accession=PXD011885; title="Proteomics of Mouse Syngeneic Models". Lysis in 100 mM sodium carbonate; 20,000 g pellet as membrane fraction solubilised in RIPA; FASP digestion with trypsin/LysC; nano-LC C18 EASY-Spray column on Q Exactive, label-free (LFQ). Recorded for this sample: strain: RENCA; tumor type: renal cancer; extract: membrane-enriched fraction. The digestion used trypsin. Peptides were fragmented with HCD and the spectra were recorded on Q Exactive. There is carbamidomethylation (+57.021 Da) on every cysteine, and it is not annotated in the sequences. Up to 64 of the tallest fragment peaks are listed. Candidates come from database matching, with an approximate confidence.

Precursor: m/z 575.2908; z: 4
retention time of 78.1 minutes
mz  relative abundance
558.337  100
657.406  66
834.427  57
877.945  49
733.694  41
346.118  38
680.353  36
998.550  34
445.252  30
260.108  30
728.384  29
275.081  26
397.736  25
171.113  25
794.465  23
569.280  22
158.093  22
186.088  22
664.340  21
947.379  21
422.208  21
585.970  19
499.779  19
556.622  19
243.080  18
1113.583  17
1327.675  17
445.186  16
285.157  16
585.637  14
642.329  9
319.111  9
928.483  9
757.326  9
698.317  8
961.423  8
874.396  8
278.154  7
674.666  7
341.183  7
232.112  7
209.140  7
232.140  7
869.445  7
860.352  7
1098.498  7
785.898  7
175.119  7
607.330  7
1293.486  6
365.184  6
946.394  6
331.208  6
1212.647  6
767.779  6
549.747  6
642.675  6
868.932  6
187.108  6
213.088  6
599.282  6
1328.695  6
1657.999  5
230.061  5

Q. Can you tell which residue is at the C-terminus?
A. R, that is, arginine.

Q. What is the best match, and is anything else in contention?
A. VCNAVSPDKDVDGFHVINVGR - high

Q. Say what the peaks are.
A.
mz,ion
175.119,y1
232.140,y2
331.208,y3
445.252,y4
558.337,y5
657.406,y6
794.465,y7
397.736,y7²⁺
998.550,y9
499.779,y9²⁺
1113.583,y10
1212.647,y11
1327.675,y12
664.340,y12²⁺
728.384,y13²⁺
785.898,y14²⁺
834.427,y15²⁺
556.622,y15³⁺
877.945,y16²⁺
585.637,y16³⁺
642.329,y18³⁺
680.353,y19³⁺
733.694,y20³⁺
260.108,b2
445.186,b4
158.093,y1-NH3
868.932,y16-H2O²⁺
232.112,a2
171.113,internal AV
186.088,internal NA
187.108,internal VS
213.088,internal PD
275.081,internal CN
285.157,internal NAV
341.183,internal PDK
346.118,internal CNA
585.970,y16³⁺+i

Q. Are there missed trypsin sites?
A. Total missed: 1 (after K9).

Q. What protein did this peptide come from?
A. Bifunctional methylenetetrahydrofolate dehydrogenase/cyclohydrolase, mitochondrial (Mthfd2, P18155), residues 144 to 164.

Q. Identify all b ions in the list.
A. b2 and b4.